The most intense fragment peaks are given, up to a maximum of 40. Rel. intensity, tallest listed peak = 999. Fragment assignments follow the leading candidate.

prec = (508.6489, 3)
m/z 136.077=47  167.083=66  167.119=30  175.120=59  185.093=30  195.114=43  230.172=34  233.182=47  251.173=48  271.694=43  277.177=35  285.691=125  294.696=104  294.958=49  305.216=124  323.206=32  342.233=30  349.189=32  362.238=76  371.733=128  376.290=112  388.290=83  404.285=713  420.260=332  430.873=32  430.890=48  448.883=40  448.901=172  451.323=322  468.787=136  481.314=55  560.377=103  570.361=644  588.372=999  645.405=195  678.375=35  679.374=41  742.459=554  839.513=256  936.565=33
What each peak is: 451.323 y1; 294.696 y2²⁺; 645.405 y3; 323.206 y3²⁺; 742.459 y4; 371.733 y4²⁺; 839.513 y5; 420.260 y5²⁺; 468.787 y6²⁺; 404.285 b1; 588.372 b3; 570.361 b3-H2O; 376.290 a1; 560.377 a3; 167.083 internal PS-H2O; 167.119 internal PP-CO; 185.093 internal PS; 195.114 internal PP; 349.189 internal PPPG; 305.216 cleaved tag
Matches:
1) (tmtpro)-VPSPPPGHK(tmtpro) [high, 99%]
PTMs: a TMTpro tag on the N-terminus and a TMTpro tag on K9 | Explained intensity: 81% | Backbone bonds with an ion: 7 of 8 | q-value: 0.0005 | Species: Mus musculus | Precursor neutral mass: 1522.925 Da

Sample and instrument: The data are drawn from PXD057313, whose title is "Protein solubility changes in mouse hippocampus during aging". Source species: Mus musculus. The sample: run type: fraction series; material: hippocampus; fraction: 6. Proteolytic enzyme: trypsin. Peptides were fragmented with HCD and the spectra were recorded on Orbitrap Exploris 480.